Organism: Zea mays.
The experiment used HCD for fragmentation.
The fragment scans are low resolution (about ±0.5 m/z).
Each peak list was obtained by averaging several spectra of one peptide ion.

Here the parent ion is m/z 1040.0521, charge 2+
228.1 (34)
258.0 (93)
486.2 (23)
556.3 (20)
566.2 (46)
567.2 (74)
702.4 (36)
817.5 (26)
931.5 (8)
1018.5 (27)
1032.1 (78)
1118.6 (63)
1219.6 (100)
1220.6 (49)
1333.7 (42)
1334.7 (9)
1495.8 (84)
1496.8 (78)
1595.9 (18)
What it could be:
  QVQEVYLTTSLDQEGIKK (90%)
Molecular formula: C91H151N23O32
Order taken from the database: Q1-V2, Q3-V5, Y6-L7, T9-L11, Q13-K18
Assignments: 228.1 b2+, 556.3 a5+ or y5-H2O+, 566.2 b5-H2O+, 567.2 b5-NH3+, 702.4 y6+, 817.5 y7+, 1118.6 y10+, 1219.6 y11+, 1220.6 y11+ isotope, 1495.8 y13+, 1496.8 y13+ isotope